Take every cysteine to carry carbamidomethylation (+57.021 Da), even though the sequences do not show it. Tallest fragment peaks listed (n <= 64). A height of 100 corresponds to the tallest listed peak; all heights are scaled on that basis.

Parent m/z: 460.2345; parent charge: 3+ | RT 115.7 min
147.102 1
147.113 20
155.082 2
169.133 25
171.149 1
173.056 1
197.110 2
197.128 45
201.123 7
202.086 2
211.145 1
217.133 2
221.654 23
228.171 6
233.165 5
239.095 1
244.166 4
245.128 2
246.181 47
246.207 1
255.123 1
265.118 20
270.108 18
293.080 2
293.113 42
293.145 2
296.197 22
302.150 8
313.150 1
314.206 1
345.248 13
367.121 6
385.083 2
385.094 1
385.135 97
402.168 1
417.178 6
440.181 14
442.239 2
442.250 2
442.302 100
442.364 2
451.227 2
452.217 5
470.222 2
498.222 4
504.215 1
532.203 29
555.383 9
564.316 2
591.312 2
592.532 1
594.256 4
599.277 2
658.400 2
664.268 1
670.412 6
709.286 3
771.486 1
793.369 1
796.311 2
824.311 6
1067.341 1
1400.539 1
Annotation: {"147.113": "y1", "246.181": "y2", "345.248": "y3", "442.302": "y4", "221.654": "y4 2+", "555.383": "y5", "670.412": "y6", "293.113": "b2", "440.181": "b3", "594.256": "b5", "709.286": "b6", "824.311": "b7", "228.171": "y2-H2O", "265.118": "a2", "796.311": "a7", "155.082": "int. PG", "169.133": "int. PV-CO", "173.056": "int. GD", "197.128": "int. PV", "211.145": "int. IP", "217.133": "int. FP-CO", "245.128": "int. FP", "270.108": "int. PGD", "296.197": "int. PVV", "302.150": "int. FPG", "385.135": "int. PGDD", "417.178": "int. FPGD", "498.222": "int. PGDDI"}
Sequence: YEFPGDDIPVVK (99%)
Modified residues: none
Chemical formula: C65H95N13O20
Bonds covered: 9 of 11
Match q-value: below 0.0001
Protein: Elongation factor Tu (tuf, Q6MJ00)
Location: 161-172
Organism: Bdellovibrio bacteriovorus
Order taken from the database: Y1-E2, P4-G5

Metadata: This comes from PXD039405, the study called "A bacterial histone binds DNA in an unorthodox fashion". Whole cell extracts or sucrose-gradient fractions digested with LysC/trypsin (iST PreOmics kit); nano-LC C18 with DMSO/formic acid gradients; data-dependent positive mode on Q Exactive (HCD) or LTQ Orbitrap Velos (CID); MaxQuant label-free quantification. The sample: organism: Bdellovibrio bacteriovorus; material: cells; extract: whole cell extract; method: Q Exactive, HCD, 120 min gradient. Proteolytic enzyme: trypsin. Fragmentation used: HCD.